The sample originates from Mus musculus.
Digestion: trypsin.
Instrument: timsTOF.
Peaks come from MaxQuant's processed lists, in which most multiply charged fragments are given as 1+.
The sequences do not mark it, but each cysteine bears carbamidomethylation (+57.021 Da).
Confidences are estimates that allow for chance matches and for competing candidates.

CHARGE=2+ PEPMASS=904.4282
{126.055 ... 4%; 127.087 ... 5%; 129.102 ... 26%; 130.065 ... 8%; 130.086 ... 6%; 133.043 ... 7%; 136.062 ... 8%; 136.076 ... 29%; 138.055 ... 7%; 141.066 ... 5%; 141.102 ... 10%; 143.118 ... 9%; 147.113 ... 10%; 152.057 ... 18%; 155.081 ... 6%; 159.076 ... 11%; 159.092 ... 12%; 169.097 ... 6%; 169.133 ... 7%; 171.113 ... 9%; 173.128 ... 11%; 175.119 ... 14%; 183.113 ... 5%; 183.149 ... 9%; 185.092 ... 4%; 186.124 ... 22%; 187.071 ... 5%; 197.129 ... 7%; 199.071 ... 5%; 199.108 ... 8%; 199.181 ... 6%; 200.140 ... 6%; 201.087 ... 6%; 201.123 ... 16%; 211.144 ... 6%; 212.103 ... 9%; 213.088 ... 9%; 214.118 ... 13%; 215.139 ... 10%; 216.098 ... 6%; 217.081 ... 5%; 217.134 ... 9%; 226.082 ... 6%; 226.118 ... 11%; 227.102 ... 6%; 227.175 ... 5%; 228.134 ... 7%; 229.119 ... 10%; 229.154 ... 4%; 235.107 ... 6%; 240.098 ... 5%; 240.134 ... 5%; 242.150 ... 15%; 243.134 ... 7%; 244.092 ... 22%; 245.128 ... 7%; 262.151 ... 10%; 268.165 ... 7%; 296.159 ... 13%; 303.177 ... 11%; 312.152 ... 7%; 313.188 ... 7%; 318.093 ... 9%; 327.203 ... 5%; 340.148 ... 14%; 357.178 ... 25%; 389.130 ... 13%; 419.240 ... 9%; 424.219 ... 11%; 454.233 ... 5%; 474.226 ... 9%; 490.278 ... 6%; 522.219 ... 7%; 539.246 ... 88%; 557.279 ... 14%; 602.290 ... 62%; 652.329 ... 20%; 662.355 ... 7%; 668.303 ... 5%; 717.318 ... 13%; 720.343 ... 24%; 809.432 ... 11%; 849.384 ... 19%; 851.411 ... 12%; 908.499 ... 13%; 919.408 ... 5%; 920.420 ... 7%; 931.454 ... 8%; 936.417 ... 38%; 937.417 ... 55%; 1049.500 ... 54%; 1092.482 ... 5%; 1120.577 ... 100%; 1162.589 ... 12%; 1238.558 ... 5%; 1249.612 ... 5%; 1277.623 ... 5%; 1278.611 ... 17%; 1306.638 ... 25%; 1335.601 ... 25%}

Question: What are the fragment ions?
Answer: 175.119 = y1; 419.240 = y3; 490.278 = y4; 662.355 = y6; 809.432 = y7; 908.499 = y8; 1120.577 = y10; 1249.612 = y11; 1306.638 = y12; 159.076 = b2; 389.130 = b4; 141.066 = b2-H2O

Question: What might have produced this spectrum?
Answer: ASDDLGEPDVFATAPFR [99%]

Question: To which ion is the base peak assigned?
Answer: You are looking at y10 at m/z 1120.577, which corresponds to the last 10 residues (PDVFATAPFR), charge 1+.

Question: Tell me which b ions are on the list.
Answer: b2 and b4.

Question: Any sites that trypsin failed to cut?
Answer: No site was missed.